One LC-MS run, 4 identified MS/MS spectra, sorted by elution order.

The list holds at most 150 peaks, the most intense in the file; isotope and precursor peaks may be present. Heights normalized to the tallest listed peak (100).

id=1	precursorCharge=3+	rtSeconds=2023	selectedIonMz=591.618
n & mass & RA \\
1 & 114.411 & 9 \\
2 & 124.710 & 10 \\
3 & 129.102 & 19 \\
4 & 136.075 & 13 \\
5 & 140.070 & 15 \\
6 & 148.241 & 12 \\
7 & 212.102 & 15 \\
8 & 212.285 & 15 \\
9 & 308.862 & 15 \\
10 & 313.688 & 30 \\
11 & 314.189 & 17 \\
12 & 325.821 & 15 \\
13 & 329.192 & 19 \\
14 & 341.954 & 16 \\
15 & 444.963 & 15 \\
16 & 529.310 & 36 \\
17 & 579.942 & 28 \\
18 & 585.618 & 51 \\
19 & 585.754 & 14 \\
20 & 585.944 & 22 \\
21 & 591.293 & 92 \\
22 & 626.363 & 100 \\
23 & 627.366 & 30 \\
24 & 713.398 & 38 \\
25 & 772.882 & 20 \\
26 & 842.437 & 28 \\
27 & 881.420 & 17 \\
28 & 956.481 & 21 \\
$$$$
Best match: QTGEGTDKNESPTVGPR
Reliability: 90%
Mods: none; Molecular formula: C71H117N23O30; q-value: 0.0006; Residues the ladder does not order: Q1-K8, T13-V14, G15-R17
Peak annotations: 212.102 -> b2-H2O, 313.688 -> y6(2+), 314.189 -> y6(2+)+i, 329.192 -> y3, 529.310 -> y5, 585.618 -> parent-H2O(3+), 585.944 -> parent-NH3(3+), 626.363 -> y6, 627.366 -> y6+i, 713.398 -> y7, 842.437 -> y8, 956.481 -> y9

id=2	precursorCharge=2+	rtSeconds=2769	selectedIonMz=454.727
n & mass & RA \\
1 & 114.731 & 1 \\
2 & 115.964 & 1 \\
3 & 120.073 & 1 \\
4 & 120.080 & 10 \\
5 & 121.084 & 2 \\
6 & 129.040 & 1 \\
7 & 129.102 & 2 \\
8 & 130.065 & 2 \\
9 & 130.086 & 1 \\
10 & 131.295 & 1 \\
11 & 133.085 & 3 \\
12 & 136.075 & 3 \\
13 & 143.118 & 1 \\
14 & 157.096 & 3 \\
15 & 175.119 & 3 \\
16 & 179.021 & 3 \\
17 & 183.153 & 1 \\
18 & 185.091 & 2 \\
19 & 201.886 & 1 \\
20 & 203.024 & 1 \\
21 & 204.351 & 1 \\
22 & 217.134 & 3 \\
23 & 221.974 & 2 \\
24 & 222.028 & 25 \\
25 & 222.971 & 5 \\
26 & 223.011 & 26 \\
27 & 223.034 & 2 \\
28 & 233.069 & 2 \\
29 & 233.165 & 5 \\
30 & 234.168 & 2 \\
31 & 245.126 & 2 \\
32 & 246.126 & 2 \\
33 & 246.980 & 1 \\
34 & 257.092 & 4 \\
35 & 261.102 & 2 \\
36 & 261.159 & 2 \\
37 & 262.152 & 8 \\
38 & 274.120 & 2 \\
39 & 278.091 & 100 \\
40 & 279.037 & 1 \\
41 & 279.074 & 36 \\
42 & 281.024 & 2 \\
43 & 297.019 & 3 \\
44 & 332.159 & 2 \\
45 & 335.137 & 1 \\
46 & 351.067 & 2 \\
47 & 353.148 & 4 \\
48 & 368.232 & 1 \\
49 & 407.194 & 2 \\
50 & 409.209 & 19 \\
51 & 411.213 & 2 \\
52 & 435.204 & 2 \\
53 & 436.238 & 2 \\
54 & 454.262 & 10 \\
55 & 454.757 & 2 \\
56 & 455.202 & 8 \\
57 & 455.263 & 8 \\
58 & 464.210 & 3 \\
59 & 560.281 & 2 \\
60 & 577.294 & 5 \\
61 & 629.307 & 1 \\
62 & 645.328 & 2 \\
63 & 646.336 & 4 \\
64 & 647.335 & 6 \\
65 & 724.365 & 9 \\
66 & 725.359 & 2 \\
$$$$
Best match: SPFLSDSR
Reliability: 90%
Mods: none; Molecular formula: C39H61N11O14; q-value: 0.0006; Residues the ladder does not order: S5-D6
Peak annotations: 120.080 -> imm F, 121.084 -> imm F+i, 157.096 -> a2, 175.119 -> y1, 185.091 -> b2, 245.126 -> y2-NH3, 262.152 -> y2, 332.159 -> b3, 411.213 -> y7(2+), 464.210 -> y4, 577.294 -> y5, 724.365 -> y6

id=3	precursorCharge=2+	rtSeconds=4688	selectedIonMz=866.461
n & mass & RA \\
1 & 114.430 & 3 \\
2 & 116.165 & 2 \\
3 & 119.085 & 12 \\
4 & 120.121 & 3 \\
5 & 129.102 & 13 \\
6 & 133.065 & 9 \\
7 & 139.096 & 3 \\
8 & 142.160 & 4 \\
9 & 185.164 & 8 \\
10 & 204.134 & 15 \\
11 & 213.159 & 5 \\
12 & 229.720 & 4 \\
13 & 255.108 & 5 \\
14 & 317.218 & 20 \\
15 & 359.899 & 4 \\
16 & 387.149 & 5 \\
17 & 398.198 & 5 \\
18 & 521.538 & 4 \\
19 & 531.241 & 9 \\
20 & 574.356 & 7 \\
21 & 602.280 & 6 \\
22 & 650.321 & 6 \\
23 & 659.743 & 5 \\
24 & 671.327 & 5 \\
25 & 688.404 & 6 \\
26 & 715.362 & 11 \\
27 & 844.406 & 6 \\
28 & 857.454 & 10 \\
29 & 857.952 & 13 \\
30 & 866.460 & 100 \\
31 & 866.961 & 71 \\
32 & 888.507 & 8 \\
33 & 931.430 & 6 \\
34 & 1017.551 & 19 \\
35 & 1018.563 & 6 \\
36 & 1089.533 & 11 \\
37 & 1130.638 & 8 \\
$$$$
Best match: KSAEDAIESLNGTVIGK
Reliability: 99%
Mods: none; Molecular formula: C73H126N20O28; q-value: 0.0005; Residues the ladder does not order: K1-D5, G12-V14, G16-K17
Peak annotations: 129.102 -> y1-H2O, 185.164 -> int. VI-CO, 204.134 -> y2, 213.159 -> int. VI, 317.218 -> y3, 387.149 -> int. AEDA, 398.198 -> b4-H2O, 531.241 -> b5, 574.356 -> y6, 602.280 -> b6, 688.404 -> y7, 715.362 -> b7, 844.406 -> b8, 857.454 -> parent-H2O(2+), 857.952 -> parent-NH3(2+), 866.460 -> parent(2+), 866.961 -> parent(2+)+i, 888.507 -> y9, 931.430 -> b9, 1017.551 -> y10, 1018.563 -> y10+i, 1130.638 -> y11

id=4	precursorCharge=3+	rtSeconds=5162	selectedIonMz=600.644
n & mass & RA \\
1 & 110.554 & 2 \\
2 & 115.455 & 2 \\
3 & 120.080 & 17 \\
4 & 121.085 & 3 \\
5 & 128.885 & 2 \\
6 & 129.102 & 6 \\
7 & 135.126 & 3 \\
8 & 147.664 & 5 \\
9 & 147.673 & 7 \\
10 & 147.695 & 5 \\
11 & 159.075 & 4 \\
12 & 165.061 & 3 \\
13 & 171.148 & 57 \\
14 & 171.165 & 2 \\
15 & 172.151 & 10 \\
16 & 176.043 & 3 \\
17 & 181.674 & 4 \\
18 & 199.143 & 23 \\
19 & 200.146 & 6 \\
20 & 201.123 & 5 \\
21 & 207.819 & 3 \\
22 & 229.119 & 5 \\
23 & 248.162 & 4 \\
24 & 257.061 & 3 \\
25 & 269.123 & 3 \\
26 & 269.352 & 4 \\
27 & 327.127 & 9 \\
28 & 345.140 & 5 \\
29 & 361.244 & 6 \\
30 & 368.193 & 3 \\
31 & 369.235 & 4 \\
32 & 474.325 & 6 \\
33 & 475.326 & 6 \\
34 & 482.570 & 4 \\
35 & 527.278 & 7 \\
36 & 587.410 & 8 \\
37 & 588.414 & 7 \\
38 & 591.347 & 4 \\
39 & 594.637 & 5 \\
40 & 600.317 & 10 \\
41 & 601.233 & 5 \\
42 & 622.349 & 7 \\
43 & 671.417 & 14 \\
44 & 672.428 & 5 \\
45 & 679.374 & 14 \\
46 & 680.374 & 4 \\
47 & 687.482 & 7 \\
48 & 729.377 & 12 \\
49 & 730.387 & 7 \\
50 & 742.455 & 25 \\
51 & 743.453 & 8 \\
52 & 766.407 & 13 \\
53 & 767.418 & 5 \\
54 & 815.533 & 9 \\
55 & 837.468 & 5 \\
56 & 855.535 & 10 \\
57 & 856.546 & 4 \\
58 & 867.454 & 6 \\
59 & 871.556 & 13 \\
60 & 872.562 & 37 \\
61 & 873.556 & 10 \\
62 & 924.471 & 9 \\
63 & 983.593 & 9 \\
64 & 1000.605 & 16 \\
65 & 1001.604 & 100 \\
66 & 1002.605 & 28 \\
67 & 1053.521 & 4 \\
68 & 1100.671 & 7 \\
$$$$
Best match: SKVEDGIFGTSGGIGFTK
Reliability: 90%
Mods: none; Molecular formula: C80H126N20O27; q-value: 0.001; Residues the ladder does not order: S1-I7, G13-F16, T17-K18
Peak annotations: 120.080 -> imm F, 121.085 -> imm F+i, 129.102 -> y1-H2O, 248.162 -> y2, 527.278 -> y11-H2O(2+), 594.637 -> parent-H2O(3+), 622.349 -> y6, 679.374 -> y7, 680.374 -> y7+i, 729.377 -> b7, 730.387 -> b7+i, 766.407 -> y8, 867.454 -> y9, 924.471 -> y10, 1053.521 -> y11-H2O
Probably co-isolated: VVEGGAVILTLK/2 at m/z 599.87, with 199.143 -> b2, 361.244 -> y3, 474.325 -> y4, 587.410 -> y5, 871.556 -> y9, 1000.605 -> y10

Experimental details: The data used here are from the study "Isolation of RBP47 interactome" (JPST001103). Sample origin: Arabidopsis thaliana. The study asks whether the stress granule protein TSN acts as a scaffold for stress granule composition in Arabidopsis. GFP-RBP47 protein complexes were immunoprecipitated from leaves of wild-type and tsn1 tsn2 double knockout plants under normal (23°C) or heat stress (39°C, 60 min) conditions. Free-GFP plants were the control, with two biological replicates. The sample: material: leaf; extract: anti-GFP immunoprecipitate, on-bead tryptic digest. Proteins were subjected to digestion with trypsin. MS instrument: LTQ Orbitrap.